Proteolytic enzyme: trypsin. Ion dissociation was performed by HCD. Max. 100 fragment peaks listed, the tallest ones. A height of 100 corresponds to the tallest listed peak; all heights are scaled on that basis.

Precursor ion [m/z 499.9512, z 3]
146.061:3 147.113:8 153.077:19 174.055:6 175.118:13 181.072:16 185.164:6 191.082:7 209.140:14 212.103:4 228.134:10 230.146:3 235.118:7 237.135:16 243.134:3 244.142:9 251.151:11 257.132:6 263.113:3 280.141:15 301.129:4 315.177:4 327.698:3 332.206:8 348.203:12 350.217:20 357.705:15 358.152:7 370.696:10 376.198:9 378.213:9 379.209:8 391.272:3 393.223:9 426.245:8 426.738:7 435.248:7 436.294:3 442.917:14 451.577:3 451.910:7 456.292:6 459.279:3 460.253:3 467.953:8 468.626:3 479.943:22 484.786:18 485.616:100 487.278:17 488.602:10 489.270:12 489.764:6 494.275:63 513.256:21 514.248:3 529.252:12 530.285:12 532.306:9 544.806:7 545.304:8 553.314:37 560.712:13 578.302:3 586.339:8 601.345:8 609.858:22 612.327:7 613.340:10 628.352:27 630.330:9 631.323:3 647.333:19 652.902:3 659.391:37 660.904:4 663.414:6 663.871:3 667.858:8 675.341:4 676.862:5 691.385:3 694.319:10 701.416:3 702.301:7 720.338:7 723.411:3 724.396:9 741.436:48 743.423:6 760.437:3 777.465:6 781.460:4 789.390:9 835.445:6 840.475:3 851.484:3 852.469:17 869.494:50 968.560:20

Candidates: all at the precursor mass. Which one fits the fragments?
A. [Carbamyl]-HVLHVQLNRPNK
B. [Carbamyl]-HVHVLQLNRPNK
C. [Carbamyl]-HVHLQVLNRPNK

A fits best.

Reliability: 99%
Fragment ions: 147.113 = y1, 153.077 = a1, 181.072 = b1, 209.140 = int. HV-CO, 212.103 = int. PN, 228.134 = int. VQ, 237.135 = int. HV, 251.151 = int. LH, 280.141 = b2, 315.177 = b5++, 350.217 = int. VLH, 370.696 = b6-NH3++, 379.209 = b6++, 393.223 = b3, 435.248 = y7++, 484.786 = y8++, 494.275 = precursor-NH3+++, 530.285 = b4, 544.806 = y9-NH3++, 545.304 = y9-NH3++ isotope, 553.314 = y9++, 601.345 = y10-NH3++, 609.858 = y10++, 628.352 = y5, 659.391 = y11++, 667.858 = b11-NH3++, 741.436 = y6, 869.494 = y7, 968.560 = y8